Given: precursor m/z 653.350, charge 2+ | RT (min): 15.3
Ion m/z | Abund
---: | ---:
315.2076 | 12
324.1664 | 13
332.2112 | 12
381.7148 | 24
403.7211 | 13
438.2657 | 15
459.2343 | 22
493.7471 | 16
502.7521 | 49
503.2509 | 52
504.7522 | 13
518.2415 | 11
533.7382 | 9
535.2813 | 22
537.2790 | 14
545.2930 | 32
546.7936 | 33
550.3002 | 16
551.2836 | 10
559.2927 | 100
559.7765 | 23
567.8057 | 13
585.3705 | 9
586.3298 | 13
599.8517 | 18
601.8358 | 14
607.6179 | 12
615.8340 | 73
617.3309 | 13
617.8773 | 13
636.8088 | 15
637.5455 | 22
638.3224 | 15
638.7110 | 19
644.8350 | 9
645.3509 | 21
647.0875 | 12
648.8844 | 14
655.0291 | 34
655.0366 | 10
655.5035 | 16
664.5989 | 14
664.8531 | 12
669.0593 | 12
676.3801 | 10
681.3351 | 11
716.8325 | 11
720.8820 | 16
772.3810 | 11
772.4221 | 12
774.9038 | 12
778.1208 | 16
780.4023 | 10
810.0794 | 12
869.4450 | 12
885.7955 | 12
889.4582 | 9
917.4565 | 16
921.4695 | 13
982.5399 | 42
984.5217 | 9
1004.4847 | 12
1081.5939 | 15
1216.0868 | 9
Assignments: 324.1664: b3, 459.2343: b8(2+), 493.7471: b9-H2O(2+), 502.7521: b9(2+), 503.2509: b9(2+) 13C, 559.2927: b10(2+), 615.8340: b11(2+), 644.8350: prec-NH3(2+), 772.3810: b7-NH3, 869.4450: y8, 889.4582: a8, 917.4565: b8, 982.5399: y9, 1004.4847: b9, 1081.5939: y10
Plausible peptides:
  SHVISQHQSLLG, 0.99
Modified residues: none | Monoisotopic mass: 1304.6837 Da | Matched intensity: 38% | Bond coverage: 7 of 11 | Organism: Mus musculus | Neutral mass: 1304.685 Da | Residues whose order the peaks leave open: S1-H2, S5-Q8

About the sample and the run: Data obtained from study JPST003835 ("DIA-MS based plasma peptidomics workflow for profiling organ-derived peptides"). Sample origin: Mus musculus. The sample: material: liver; extract: endogenous peptide extract. The peptides were analyzed without enzymatic digestion. Spectra were acquired on timsTOF HT.